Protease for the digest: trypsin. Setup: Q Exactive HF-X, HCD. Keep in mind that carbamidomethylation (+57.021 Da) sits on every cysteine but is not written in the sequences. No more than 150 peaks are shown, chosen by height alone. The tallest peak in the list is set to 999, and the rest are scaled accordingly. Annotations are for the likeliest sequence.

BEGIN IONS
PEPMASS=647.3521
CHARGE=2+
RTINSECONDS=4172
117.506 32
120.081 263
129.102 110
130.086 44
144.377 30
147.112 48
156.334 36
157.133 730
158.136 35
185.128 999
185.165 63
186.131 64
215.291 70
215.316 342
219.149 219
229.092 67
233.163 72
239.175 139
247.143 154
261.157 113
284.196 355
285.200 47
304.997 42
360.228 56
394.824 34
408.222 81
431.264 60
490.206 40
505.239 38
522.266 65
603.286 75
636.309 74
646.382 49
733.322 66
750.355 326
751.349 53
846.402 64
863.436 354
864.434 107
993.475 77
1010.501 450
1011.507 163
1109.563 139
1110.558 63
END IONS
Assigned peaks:
* 147.112 = y1 +K
* 261.157 = y2 +N
* 408.222 = y3 +F
* 522.266 = y4 +N
* 636.309 = y5 +N
* 750.355 = y6 +N
* 863.436 = y7 +L
* 1010.501 = y8 +F
* 1109.563 = y9 +V
* 185.128 = b2 +AL
* 284.196 = b3 +V
* 431.264 = b4 +F
* 129.102 = y1-H2O
* 130.086 = y1-NH3
* 505.239 = y4-NH3
* 733.322 = y6-NH3
* 846.402 = y7-NH3
* 993.475 = y8-NH3
* 157.133 = a2
* 219.149 = internal VF-CO
* 229.092 = internal NN
* 247.143 = internal VF
* 360.228 = internal LVF
* 490.206 = internal NNNF
* 120.081 = imm. F
* 158.136 = a2 M+1
* 186.131 = b2 M+1
* 285.200 = b3 M+1
* 864.434 = y7 M+1
* 1011.507 = y8 M+1
* 1110.558 = y9 M+1
Proposed peptide: ALVFLNNNFNK - confident
Theoretical neutral mass: 1292.6877 Da
Explained intensity: 84%
Cleavages seen: 9 of 10
Residues the ladder does not order: A1-L2